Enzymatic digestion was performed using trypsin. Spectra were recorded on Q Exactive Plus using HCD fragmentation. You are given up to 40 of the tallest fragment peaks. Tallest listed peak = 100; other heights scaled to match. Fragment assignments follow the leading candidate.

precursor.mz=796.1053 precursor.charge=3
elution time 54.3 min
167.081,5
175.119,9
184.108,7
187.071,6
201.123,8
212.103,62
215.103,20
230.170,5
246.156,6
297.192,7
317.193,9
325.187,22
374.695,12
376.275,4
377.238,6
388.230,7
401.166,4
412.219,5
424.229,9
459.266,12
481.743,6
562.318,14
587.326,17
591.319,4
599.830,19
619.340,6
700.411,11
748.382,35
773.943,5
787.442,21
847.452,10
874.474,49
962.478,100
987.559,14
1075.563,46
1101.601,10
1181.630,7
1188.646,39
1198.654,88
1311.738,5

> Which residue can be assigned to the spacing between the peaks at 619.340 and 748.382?
The difference is 129.042, which corresponds to glutamate (E), residue mass 129.043.

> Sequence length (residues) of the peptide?
A total of 21 residues.

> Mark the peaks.
175.119 y1 +R, 246.156 y2 +A, 317.193 y3 +A, 388.230 y4 +A, 459.266 y5 +A, 587.326 y6 +Q, 700.411 y7 +L, 787.442 y8 +S, 874.474 y9 +S, 987.559 y10 +I, 1101.601 y11 +N, 1198.654 y12 +P, 599.830 y12(2+), 1311.738 y13 +L, 377.238 b1 +(tmt)-F, 562.318 b3 +GQ, 619.340 b4 +G, 748.382 b5 +E, 847.452 b6 +V, 962.478 b7 +D, 1075.563 b8 +I, 1188.646 b9 +L, 1181.630 y12-NH3, 591.319 y12-NH3(2+), 184.108 internal PN-CO, 187.071 internal GE, 201.123 internal IS, 212.103 internal PN, 215.103 internal VD, 325.187 internal LPN, 401.166 internal GEVD, 412.219 internal PNIS, 230.170 intact tag

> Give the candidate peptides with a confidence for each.
(tmt)-FGQGEVDILPNISSLQAAAAR [99%]

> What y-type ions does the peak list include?
y1, y2, y3, y4, y5, y6, y7, y8, y9, y10, y11, y12 and y13.

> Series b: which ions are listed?
b1, b3, b4, b5, b6, b7, b8 and b9.

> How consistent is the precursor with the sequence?
Using the theoretical m/z of 796.1024, one obtains an error of +3.6 ppm.

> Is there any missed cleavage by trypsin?
No.